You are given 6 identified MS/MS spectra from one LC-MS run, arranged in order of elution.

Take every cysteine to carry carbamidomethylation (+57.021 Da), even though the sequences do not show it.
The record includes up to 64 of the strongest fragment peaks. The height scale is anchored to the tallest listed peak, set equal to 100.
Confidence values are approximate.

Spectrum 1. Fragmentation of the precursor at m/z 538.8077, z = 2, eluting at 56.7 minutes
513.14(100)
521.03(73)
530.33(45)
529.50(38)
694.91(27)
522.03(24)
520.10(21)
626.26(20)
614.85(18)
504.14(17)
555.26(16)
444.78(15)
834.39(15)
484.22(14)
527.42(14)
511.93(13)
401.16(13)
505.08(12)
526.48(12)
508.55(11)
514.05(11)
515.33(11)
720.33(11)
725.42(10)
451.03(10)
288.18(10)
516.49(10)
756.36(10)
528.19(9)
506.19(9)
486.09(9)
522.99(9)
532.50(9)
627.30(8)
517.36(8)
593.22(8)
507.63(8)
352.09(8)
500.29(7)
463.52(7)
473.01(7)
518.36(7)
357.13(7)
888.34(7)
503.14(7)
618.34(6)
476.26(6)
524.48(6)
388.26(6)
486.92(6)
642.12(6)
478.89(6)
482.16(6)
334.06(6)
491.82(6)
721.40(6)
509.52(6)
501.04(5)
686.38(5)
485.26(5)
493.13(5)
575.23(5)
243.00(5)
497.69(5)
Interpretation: TSYVAAPVIR
Chance of being right: 0.99
Monoisotopic mass: 1075.6026 Da
Intensity explained: 23%
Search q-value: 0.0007
Measured neutral mass: 1075.601 Da
Fragment assignments:
m/z 288.18: y2
m/z 484.22: y4
m/z 555.26: y5
m/z 626.26: y6
m/z 725.42: y7
m/z 888.34: y8
m/z 444.78: y8++
m/z 352.09: b3
m/z 451.03: b4
m/z 593.22: b6
m/z 334.06: b3-H2O
m/z 504.14: b5-H2O
m/z 575.23: b6-H2O
m/z 529.50: parent-H2O++
m/z 485.26: y4 isotope
m/z 627.30: y6 isotope

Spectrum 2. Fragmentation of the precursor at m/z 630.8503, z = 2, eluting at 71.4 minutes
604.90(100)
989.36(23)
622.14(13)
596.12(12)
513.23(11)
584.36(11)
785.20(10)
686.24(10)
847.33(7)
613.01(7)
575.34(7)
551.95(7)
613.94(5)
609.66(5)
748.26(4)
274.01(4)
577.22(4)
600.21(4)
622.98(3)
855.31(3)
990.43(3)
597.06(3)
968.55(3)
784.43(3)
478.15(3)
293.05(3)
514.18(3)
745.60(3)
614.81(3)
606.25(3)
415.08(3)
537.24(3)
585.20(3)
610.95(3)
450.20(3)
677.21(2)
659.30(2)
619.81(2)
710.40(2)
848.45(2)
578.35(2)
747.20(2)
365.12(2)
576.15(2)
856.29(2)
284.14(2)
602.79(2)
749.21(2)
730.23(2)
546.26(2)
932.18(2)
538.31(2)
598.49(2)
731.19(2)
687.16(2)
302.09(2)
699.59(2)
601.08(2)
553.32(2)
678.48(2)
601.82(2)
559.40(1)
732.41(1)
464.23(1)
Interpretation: YEIASLAPQIR
Chance of being right: 0.90
Monoisotopic mass: 1259.6874 Da
Intensity explained: 14%
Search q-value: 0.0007
Measured neutral mass: 1259.686 Da
Fragment assignments:
m/z 513.23: y4
m/z 584.36: y5
m/z 784.43: y7
m/z 968.55: y9
m/z 293.05: b2
m/z 677.21: b6
m/z 748.26: b7
m/z 659.30: b6-H2O
m/z 514.18: y4 isotope
m/z 585.20: y5 isotope
m/z 749.21: b7 isotope

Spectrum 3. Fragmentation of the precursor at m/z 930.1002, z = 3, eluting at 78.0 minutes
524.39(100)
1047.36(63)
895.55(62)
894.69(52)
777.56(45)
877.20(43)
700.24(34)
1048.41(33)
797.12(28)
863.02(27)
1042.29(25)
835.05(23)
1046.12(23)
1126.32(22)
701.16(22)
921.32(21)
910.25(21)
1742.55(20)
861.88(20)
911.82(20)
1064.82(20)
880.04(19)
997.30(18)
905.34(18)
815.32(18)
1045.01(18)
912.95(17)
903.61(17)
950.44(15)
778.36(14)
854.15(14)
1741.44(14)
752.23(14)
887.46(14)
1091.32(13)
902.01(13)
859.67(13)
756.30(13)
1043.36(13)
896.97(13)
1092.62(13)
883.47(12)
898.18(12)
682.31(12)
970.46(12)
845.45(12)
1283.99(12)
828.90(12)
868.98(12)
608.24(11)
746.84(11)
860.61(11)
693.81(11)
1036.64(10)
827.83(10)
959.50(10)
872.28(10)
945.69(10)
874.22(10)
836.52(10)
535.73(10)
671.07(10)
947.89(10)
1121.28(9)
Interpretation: SLCPEIPDETEVIEEPPPPEEEPR
Chance of being right: 0.90
Monoisotopic mass: 2787.2797 Da
Intensity explained: 25%
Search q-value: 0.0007
Measured neutral mass: 2787.279 Da
Fragment assignments:
m/z 756.30: y6
m/z 950.44: y8
m/z 1047.36: y9
m/z 524.39: y9++
m/z 874.22: y15++
m/z 1045.01: y18++
m/z 700.24: b6
m/z 797.12: b7
m/z 959.50: b17-H2O++
m/z 1048.41: y9 isotope

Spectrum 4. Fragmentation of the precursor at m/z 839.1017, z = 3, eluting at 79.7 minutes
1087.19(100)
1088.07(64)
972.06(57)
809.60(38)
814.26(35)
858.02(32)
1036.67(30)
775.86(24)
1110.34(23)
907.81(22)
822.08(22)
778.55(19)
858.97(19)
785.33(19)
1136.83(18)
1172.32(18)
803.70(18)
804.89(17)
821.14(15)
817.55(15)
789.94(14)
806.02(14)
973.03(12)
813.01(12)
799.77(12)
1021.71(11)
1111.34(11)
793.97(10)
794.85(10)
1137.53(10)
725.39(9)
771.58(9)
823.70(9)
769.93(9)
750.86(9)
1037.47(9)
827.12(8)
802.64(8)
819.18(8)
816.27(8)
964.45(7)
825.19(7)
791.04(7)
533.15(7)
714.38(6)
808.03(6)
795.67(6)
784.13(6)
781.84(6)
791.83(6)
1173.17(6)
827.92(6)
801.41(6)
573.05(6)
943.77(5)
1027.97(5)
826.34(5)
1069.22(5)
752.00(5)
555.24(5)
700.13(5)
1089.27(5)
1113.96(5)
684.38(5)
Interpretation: TAAVTEEVPIVIGDEYIKEGEPR
Chance of being right: 0.90
Monoisotopic mass: 2514.2853 Da
Intensity explained: 36%
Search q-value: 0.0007
Measured neutral mass: 2514.283 Da
Fragment assignments:
m/z 809.60: y14++
m/z 858.02: y15++
m/z 907.81: y16++
m/z 972.06: y17++
m/z 1036.67: y18++
m/z 1087.19: y19++
m/z 725.39: y19+++
m/z 1136.83: y20++
m/z 1172.32: y21++
m/z 801.41: b8
m/z 555.24: b6-H2O
m/z 684.38: b7-H2O

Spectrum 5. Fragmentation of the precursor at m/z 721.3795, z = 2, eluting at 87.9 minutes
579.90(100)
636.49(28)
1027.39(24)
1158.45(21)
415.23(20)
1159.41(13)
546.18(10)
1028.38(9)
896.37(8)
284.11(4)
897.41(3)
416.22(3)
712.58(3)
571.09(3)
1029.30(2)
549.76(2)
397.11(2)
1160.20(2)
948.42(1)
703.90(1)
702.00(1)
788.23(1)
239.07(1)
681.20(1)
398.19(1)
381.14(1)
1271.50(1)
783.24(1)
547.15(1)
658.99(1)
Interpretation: GILPLCELMPNGK
Chance of being right: 0.99
Monoisotopic mass: 1440.7469 Da
Intensity explained: 91%
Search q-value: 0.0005
Measured neutral mass: 1440.744 Da
Fragment assignments:
m/z 415.23: y4
m/z 546.18: y5
m/z 1158.45: y10
m/z 579.90: y10++
m/z 636.49: y11++
m/z 284.11: b3
m/z 381.14: b4
m/z 896.37: b8
m/z 1027.39: b9
m/z 397.11: y4-H2O
m/z 416.22: y4 isotope
m/z 547.15: y5 isotope
m/z 897.41: b8 isotope
m/z 1028.38: b9 isotope
m/z 1159.41: y10 isotope

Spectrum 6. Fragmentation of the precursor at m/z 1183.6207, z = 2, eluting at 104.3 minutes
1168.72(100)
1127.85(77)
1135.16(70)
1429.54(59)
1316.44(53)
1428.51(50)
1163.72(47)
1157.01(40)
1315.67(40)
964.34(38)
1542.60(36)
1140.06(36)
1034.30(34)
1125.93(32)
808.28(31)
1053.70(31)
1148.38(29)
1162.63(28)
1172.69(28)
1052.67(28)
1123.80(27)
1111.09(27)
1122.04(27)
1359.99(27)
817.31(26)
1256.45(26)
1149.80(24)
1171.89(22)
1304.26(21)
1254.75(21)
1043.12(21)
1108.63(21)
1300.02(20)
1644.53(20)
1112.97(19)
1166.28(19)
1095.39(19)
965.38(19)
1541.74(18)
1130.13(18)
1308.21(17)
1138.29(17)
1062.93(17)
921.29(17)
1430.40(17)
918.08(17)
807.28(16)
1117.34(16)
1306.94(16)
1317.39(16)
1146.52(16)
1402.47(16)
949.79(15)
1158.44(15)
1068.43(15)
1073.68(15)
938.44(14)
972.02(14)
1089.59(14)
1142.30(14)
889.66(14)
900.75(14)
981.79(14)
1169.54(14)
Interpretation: ELIAANNVIIFGFFPDQTTQK
Chance of being right: 0.90
Monoisotopic mass: 2365.2318 Da
Intensity explained: 23%
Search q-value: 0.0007
Measured neutral mass: 2365.227 Da
Fragment assignments:
m/z 817.31: y7
m/z 964.34: y8
m/z 1168.72: y10
m/z 1315.67: y11
m/z 1428.51: y12
m/z 1541.74: y13
m/z 938.44: b9
m/z 807.28: b8-H2O
m/z 808.28: b8-NH3
m/z 921.29: b9-NH3
m/z 965.38: y8 isotope
m/z 1169.54: y10 isotope

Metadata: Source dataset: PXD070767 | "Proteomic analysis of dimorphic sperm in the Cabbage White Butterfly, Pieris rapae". Species: Pieris rapae rapae. Conditions of this sample: health: wild-caught adult male. Digestion of the proteins employed trypsin. Instrument: Orbitrap Fusion Lumos; fragmentation: CID. Fragment tolerance: 0.5 m/z.